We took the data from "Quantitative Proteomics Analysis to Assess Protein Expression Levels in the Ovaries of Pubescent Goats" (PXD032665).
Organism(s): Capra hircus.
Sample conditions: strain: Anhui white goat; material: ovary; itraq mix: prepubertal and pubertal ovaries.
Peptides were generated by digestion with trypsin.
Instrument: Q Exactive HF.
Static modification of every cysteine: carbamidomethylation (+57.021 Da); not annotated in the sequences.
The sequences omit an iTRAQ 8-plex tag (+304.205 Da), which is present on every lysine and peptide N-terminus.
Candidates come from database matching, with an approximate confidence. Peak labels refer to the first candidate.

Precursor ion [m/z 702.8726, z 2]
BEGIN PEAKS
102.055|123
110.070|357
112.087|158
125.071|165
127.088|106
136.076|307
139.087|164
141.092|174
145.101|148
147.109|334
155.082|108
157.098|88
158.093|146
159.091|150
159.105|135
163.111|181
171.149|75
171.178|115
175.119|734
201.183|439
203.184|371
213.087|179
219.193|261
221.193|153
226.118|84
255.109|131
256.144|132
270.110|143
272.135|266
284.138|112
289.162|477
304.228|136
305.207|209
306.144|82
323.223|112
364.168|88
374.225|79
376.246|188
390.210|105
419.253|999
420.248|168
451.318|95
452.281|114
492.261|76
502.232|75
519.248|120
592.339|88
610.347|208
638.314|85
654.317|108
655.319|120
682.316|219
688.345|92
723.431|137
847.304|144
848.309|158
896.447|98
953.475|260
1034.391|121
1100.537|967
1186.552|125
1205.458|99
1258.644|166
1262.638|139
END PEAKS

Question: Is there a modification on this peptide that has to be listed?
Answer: No modifications to list.

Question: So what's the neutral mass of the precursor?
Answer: 1403.731 Da, where the mass equals 2 times (m/z − 1.00728).

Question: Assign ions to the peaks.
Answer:
- y1+, 175.119
- y2+, 289.162
- y4+, 519.248
- y5+, 682.316
- y7+, 896.447
- y8+, 953.475
- b1+, 452.281
- b3+, 610.347
- b4+, 723.431
- y1-NH3+, 158.093
- y2-NH3+, 272.135
- y4-NH3+, 502.232
- b3-H2O+, 592.339
- immonium E, 102.055
- immonium R-NH3, 112.087
- immonium Y, 136.076

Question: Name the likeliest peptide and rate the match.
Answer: FGTLYTENR
Estimated confidence: 99%
Could also be: none in contention

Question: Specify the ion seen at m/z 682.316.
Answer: m/z 682.316: y5+, the last 5 residues (YTENR), charge 1+.